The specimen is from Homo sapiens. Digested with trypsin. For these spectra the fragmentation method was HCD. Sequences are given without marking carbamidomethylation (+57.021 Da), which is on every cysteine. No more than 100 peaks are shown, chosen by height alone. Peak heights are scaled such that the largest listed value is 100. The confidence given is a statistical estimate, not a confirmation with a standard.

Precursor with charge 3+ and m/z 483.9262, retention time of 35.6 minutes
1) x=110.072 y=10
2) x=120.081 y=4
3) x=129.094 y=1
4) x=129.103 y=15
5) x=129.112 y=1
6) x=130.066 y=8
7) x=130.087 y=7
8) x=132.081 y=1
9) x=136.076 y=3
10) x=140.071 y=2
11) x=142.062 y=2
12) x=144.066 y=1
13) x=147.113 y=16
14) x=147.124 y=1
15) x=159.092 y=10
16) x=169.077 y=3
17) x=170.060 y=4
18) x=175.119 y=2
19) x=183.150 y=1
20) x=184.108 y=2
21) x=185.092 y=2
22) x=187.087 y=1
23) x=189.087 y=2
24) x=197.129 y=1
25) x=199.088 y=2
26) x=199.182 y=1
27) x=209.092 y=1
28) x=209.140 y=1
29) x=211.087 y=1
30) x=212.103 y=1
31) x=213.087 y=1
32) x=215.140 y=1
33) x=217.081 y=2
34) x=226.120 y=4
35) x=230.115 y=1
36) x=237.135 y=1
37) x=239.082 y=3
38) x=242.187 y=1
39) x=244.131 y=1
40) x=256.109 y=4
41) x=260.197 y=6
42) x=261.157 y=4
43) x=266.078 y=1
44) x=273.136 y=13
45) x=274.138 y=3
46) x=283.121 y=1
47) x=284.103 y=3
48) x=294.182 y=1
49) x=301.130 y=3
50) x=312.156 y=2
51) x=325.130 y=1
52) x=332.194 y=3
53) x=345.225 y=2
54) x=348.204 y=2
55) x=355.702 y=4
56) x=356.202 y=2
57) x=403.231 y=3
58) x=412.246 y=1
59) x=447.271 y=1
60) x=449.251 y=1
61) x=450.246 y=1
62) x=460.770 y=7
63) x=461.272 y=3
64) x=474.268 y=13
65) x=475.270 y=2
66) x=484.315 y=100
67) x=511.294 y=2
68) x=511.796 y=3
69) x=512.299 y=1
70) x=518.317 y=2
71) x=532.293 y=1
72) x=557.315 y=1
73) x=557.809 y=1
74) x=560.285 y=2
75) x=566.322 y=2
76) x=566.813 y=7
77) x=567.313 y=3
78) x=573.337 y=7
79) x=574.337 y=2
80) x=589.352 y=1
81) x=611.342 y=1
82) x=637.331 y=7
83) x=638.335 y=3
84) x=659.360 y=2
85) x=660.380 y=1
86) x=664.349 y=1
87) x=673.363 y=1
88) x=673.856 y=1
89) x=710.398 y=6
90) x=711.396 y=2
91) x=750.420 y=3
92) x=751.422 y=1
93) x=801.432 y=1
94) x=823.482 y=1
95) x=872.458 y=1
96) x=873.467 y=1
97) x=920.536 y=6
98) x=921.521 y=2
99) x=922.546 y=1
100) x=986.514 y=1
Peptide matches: {"NWQTPLHVAAANK": 0.99}
Modifications: none
Monoisotopic mass: 1448.7524 Da
Share of listed intensity explained: 46%
Bond coverage: 11 of 12
Species: Homo sapiens
Fragment assignments: H immonium (110.072); y1-H2O (129.103); y1-NH3 (130.087); y1 (147.113); W immonium (159.092); internal HV-CO (209.140); internal QT-H2O (212.103); internal QT (230.115); internal HV (237.135); y2-NH3 (244.131); y2 (261.157); a2 (273.136); a2 M+1 (274.138); b2-H2O (283.121); b2-NH3 (284.103); b2 (301.130); y3 (332.194); internal PLH (348.204); y7++ (355.702); y7++ M+1 (356.202); y4 (403.231); y8++ (412.246); internal PLHV (447.271); internal TPLH (449.251); y9++ (460.770); y9++ M+1 (461.272); y5 (474.268); y5 M+1 (475.270); y10++ (511.294); y10++ M+1 (511.796); y10++ M+2 (512.299); y11-H2O++ (566.322); y11-NH3++ (566.813); y11-NH3++ M+1 (567.313); y6 (573.337); y6 M+1 (574.337); y12-H2O++ (659.360); y7 (710.398); y7 M+1 (711.396); y8 (823.482); y9 (920.536)